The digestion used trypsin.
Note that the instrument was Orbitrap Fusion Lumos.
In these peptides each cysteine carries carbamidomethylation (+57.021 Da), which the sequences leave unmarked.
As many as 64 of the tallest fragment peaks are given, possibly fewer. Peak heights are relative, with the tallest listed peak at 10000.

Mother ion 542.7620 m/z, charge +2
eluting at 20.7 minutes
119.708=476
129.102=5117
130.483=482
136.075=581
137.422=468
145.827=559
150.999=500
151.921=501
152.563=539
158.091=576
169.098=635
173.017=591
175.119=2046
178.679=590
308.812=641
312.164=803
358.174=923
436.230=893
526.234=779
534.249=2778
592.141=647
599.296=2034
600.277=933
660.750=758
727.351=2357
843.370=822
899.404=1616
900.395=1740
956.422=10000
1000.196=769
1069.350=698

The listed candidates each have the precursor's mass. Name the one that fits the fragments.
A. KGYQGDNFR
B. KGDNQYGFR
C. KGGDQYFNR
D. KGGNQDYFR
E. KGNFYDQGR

Option C.

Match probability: 99%
Explained peaks:
136.075: immonium Y
158.091: y(1)-17
169.098: b(2)-17
175.119: y(1)
358.174: b(4)
436.230: y(3)
534.249: precursor-17^2
599.296: y(4)
727.351: y(5)
899.404: y(7)
956.422: y(8)